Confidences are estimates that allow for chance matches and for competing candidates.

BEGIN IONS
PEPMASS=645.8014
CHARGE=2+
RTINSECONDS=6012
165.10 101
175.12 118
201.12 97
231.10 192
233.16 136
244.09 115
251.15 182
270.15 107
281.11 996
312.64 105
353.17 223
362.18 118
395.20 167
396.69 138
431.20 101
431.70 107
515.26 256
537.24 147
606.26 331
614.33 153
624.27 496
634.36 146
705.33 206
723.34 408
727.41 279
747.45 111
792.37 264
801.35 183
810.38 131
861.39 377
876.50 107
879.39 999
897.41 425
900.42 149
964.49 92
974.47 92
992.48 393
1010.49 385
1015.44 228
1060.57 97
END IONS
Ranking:
1) IHGNDSVSSLFD (prob. 0.99)
Molecular formula: C55H83N15O21
Precursor mass error: -0.4 ppm
Matched intensity: 64%
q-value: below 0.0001
Protein: Ribose-phosphate pyrophosphokinase (prs, A0A1Z3N6K3)
Position in protein: 304-315
Species: Bdellovibrio bacteriovorus
Observed mass: 1289.588 Da
Residues whose order the peaks leave open: I1-H2, G3-D5, F11-D12
Ions assigned:
* 201.12 = SL internal
* 251.15 = b2
* 281.11 = y2
* 312.64 = b6++
* 353.17 = b7-H2O++
* 362.18 = b7++
* 396.69 = b8-H2O++
* 537.24 = b5
* 606.26 = b6-H2O
* 624.27 = b6
* 705.33 = b7-H2O
* 723.34 = b7
* 792.37 = b8-H2O
* 810.38 = b8
* 879.39 = b9-H2O
* 897.41 = b9
* 992.48 = b10-H2O
* 1010.49 = b10

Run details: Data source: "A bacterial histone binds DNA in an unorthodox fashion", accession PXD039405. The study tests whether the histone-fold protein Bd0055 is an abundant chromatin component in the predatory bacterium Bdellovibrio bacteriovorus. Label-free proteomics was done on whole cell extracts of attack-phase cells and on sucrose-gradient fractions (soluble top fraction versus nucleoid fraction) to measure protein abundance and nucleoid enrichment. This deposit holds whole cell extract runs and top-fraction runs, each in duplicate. Recorded for this sample: organism: Bdellovibrio bacteriovorus; material: cells; extract: whole cell extract; method: Q Exactive, HCD, 120 min gradient. The proteins underwent trypsin digestion. For these spectra the fragmentation method was HCD.